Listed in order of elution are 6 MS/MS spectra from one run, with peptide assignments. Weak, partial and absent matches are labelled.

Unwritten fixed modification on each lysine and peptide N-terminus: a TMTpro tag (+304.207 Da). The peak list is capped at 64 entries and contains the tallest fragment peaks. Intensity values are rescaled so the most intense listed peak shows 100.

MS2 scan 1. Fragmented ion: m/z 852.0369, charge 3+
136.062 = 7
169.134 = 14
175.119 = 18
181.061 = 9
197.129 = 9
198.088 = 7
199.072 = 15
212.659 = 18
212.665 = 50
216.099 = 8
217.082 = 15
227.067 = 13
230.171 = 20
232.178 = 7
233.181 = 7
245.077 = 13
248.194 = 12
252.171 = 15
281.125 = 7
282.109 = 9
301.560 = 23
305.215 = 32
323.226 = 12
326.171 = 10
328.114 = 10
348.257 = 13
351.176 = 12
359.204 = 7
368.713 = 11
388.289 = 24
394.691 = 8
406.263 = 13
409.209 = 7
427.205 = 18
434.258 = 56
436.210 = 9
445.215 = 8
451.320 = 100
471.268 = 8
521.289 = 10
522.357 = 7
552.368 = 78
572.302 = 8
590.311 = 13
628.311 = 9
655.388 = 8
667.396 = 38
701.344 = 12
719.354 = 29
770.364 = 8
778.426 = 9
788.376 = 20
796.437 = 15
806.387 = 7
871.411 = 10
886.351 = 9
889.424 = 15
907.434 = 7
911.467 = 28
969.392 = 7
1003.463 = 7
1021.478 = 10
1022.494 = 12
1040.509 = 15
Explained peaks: 451.320 -> y1 +K, 552.368 -> y2 +T, 667.396 -> y3 +D, 796.437 -> y4 +E, 911.467 -> y5 +D, 1040.509 -> y6 +E, 434.258 -> b1 +E, 521.289 -> b2 +S, 778.426 -> y4-18, 1022.494 -> y6-18, 590.311 -> b3-98, 719.354 -> b4-98, 806.387 -> b5-98, 886.351 -> b5-18, 907.434 -> b6-98, 1021.478 -> b7-98, 406.263 -> a1, 198.088 -> internal TN-18, 199.072 -> internal ES-18, 216.099 -> internal TN, 217.082 -> internal ES, 227.067 -> internal ED-18, 245.077 -> internal ED, 305.215 -> cleaved tag
Putative IDs: {"ESS[Phospho]ESTNT[Phospho]TIEDEDTK": 0.50, "ESS[Phospho]ESTNTT[Phospho]IEDEDTK": 0.35, "something else": 0.15}
The doubt is over which residue is modified.
Taxon: Mus musculus
Precursor neutral mass: 2553.089 Da

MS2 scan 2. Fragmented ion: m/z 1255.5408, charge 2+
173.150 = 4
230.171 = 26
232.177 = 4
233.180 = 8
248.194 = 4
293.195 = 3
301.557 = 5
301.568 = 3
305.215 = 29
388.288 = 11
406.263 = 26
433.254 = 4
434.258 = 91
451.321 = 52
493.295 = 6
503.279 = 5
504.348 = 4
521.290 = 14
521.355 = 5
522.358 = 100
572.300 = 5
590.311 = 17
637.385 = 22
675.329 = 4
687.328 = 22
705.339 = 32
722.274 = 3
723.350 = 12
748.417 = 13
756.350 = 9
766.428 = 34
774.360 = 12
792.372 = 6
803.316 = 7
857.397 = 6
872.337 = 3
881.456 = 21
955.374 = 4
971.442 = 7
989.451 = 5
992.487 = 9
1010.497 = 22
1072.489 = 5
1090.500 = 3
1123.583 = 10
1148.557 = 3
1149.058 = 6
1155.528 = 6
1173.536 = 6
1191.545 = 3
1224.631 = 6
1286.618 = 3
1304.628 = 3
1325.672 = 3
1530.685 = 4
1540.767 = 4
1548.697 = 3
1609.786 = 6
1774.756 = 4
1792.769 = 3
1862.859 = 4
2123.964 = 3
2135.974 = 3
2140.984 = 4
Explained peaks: 451.321 -> y1 +K, 522.358 -> y2 +A, 637.385 -> y3 +D, 766.428 -> y4 +E, 881.456 -> y5 +D, 1010.497 -> y6 +E, 1123.583 -> y7 +I, 1224.631 -> y8 +T, 1325.672 -> y9 +T, 434.258 -> b1 +E, 521.290 -> b2 +S, 803.316 -> b4 +S[Phospho]D, 504.348 -> y2-18, 748.417 -> y4-18, 992.487 -> y6-18, 1609.786 -> y12-98, 503.279 -> b2-18, 590.311 -> b3-98, 705.339 -> b4-98, 792.372 -> b5-98, 872.337 -> b5-18, 406.263 -> a1, 493.295 -> a2, 305.215 -> cleaved tag
Putative IDs: {"ESS[Phospho]DST[Phospho]NTTIEDEDAK": 0.50, "ESS[Phospho]DS[Phospho]TNTTIEDEDAK": 0.35}
The doubt is over which residue is modified.
Taxon: Mus musculus
Precursor neutral mass: 2509.067 Da

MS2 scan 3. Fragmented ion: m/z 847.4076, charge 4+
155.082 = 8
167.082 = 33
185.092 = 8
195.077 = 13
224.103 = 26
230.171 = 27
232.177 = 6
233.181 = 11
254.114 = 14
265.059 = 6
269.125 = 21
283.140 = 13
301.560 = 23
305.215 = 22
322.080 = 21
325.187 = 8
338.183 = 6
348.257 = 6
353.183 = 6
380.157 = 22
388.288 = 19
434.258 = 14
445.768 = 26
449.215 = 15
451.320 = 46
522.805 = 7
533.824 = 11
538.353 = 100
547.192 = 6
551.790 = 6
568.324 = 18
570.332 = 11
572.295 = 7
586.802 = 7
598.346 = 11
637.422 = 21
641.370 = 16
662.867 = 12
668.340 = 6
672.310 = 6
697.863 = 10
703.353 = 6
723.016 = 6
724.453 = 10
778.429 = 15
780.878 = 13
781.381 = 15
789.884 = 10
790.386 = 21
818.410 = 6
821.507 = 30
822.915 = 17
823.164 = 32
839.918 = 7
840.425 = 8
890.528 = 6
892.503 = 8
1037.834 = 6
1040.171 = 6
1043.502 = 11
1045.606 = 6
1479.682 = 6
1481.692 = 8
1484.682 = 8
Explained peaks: 451.320 -> y1 +K, 538.353 -> y2 +S, 892.503 -> y5 +PQE, 568.324 -> y7^2 +RS, 697.863 -> y10^2 +GSD, 434.258 -> b1 +E, 533.824 -> b4^2 +KAE, 598.346 -> b5^2 +E, 662.867 -> b6^2 +E, 778.429 -> y4-17, 822.915 -> parent-98^4, 305.215 -> cleaved tag, 823.164 -> parent-98^4 M+1
Putative IDs: {"EKAEEEGGS[Phospho]EEEGSDRSPQESK": 0.80, "EKAEEEGGSEEEGS[Phospho]DRSPQESK": 0.05, "something else": 0.15}
The doubt is over which residue is modified.
Taxon: Mus musculus
Precursor neutral mass: 3385.601 Da

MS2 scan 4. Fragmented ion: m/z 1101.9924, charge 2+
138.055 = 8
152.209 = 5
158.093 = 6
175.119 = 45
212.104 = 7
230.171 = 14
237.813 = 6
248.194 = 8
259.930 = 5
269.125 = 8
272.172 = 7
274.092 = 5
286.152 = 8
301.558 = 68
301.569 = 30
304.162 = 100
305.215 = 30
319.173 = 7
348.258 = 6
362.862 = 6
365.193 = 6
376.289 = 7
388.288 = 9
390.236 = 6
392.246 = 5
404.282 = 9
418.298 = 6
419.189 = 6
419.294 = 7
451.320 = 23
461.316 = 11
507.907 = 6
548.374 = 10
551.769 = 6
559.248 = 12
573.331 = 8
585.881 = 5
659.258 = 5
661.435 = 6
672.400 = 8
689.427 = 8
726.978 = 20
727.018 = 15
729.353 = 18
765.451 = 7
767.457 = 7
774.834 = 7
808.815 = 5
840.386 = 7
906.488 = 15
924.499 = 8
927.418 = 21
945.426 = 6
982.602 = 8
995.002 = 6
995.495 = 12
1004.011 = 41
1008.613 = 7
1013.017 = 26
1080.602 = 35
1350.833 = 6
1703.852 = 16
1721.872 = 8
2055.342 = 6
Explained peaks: 175.119 -> y1 +R, 304.162 -> y2 +E, 419.189 -> y3 +D, 461.316 -> b1 +R, 689.427 -> b3 +EV, 1080.602 -> b6 +LYD, 158.093 -> y1-17, 286.152 -> y2-18, 559.248 -> y5-98, 729.353 -> y7-98, 573.331 -> b2-17, 672.400 -> b3-17, 661.435 -> a3, 305.215 -> cleaved tag
Putative IDs: {"REVLYDS[Phospho]EGLS[Phospho]ADER": 0.85, "REVLY[Phospho]DSEGLS[Phospho]ADER": 0.15}
The doubt is over which residue is modified.
Molecular formula: C80[13C]7H142N22[15N]2O38P2
Taxon: Mus musculus
Precursor neutral mass: 2201.970 Da
Order taken from the database: E2-V3, L4-D6, S7-A12

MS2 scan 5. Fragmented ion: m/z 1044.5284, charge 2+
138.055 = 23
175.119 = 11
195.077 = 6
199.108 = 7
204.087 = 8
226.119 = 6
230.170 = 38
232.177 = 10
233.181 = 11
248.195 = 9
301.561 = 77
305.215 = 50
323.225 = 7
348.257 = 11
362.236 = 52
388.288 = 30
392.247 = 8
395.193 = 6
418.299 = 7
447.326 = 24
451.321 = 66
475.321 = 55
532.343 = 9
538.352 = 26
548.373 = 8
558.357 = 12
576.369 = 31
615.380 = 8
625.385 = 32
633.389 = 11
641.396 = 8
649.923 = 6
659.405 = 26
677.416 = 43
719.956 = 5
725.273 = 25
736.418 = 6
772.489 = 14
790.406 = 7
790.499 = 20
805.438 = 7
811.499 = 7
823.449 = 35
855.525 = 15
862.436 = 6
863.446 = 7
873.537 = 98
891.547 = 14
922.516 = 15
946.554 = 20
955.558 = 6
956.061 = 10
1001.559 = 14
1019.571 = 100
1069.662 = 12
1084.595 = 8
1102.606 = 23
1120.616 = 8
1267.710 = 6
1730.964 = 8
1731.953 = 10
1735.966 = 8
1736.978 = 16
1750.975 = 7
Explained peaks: 451.321 -> y1 +K, 538.352 -> y2 +S, 625.385 -> y3 +S, 362.236 -> b1 +G, 475.321 -> b2 +L, 576.369 -> b3 +T, 677.416 -> b4 +T, 790.499 -> b5 +L, 736.418 -> y4-18, 823.449 -> y5-98, 922.516 -> y6-98, 1019.571 -> y7-98, 558.357 -> b3-18, 659.405 -> b4-18, 772.489 -> b5-18, 873.537 -> b6-98, 1069.662 -> b8-98, 447.326 -> a2, 548.373 -> a3, 305.215 -> cleaved tag
Putative IDs: {"GLTTLT[Phospho]PVS[Phospho]ESSK": 0.95}
Molecular formula: C72[13C]14H150N16[15N]4O34P2
Taxon: Mus musculus
Precursor neutral mass: 2087.042 Da
Order taken from the database: T6-E10

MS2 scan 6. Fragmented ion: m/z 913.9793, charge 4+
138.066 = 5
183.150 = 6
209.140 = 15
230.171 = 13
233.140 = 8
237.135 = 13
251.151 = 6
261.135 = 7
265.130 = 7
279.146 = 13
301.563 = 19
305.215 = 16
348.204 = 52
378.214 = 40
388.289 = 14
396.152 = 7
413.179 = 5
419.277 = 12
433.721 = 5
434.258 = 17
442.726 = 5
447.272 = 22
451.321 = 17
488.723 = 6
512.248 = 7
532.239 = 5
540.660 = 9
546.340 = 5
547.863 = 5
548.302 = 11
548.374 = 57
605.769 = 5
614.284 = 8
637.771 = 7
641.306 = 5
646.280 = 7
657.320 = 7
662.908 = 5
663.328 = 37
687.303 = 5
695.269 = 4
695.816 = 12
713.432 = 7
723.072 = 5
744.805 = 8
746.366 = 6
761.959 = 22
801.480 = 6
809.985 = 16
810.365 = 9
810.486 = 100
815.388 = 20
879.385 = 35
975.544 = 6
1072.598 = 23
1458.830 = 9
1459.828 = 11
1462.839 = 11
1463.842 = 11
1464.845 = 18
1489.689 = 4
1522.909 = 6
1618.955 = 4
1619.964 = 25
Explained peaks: 451.321 -> y1 +K, 548.374 -> y2 +P, 547.863 -> y4^2 +NK, 662.908 -> y6^2 +TE, 713.432 -> y7^2 +T, 1522.909 -> y8 +P, 761.959 -> y8^2, 1619.964 -> y9 +P, 810.486 -> y9^2, 540.660 -> y9^3, 434.258 -> b1 +E, 548.302 -> b2 +N, 663.328 -> b3 +D, 810.365 -> b4 +M[Oxidation], 801.480 -> y9-18^2, 746.366 -> b4-64, 879.385 -> b5-98, 1489.689 -> b11-98, 209.140 -> internal HV-28, 237.135 -> internal HV, 251.151 -> internal IH, 348.204 -> internal PIH, 413.179 -> internal PSNN, 447.272 -> internal VPIH, 512.248 -> internal PSNNV, 975.544 -> internal PTTENK, 305.215 -> cleaved tag
Putative IDs: {"ENDM[Oxidation]S[Phospho]PSNNVVPIHVPPTTENKPK": 0.98}
Molecular formula: C137[13C]21H258N35[15N]6O52PS
Taxon: Mus musculus
Precursor neutral mass: 3651.888 Da
Order taken from the database: S5-V15, T19-E20, N21-K22

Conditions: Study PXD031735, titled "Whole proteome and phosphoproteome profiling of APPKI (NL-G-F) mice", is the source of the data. The sample under study is from Mus musculus. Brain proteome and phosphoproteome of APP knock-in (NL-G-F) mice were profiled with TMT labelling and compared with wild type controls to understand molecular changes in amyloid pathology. Sample conditions: material: brain. Cleavage enzyme: trypsin. Acquired on Q Exactive HF with HCD.